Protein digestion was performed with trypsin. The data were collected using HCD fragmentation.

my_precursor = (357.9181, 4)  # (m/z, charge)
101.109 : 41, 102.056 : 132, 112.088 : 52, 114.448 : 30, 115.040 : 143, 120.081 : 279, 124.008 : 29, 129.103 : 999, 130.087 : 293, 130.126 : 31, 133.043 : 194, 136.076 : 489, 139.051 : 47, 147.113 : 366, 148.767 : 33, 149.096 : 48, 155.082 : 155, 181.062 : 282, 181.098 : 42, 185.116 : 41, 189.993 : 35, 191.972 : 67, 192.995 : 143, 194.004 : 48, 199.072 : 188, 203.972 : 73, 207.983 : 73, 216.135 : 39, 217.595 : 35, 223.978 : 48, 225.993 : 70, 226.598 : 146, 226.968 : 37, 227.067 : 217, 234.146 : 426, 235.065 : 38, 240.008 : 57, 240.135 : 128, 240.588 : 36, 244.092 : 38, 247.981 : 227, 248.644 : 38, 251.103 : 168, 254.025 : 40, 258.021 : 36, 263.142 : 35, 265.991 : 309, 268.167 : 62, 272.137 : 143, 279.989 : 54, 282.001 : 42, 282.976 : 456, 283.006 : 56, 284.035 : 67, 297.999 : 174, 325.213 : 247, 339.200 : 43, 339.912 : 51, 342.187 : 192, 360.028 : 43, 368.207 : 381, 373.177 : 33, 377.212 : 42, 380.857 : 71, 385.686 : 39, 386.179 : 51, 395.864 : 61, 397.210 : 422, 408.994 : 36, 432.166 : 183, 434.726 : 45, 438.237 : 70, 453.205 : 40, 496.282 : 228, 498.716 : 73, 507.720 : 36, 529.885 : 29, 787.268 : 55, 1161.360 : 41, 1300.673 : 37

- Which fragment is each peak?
  147.113 (y1) | 234.146 (y2) | 397.210 (y3) | 496.282 (y4) | 248.644 (y4++) | 377.212 (y6++) | 434.726 (y7++) | 342.187 (y8+++) | 129.103 (y1-H2O) | 130.087 (y1-NH3) | 216.135 (y2-H2O) | 368.207 (y6-H2O++) | 227.067 (b2-H2O) | 787.268 (b6-H2O) | 507.720 (b8-H2O++) | 102.056 (a1) | 373.177 (internal DEK) | 432.166 (internal DC(cam)R) | 101.109 (Imm-K) | 112.088 (Imm-R-NH3) | 133.043 (Imm-C(cam)) | 136.076 (Imm-Y)

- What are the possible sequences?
  EDC(cam)RDEKVYSK (confident)

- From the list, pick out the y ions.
  y1, y2, y3, y4, y6, y7 and y8.

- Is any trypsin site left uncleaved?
  2 in total, after R4 and K7.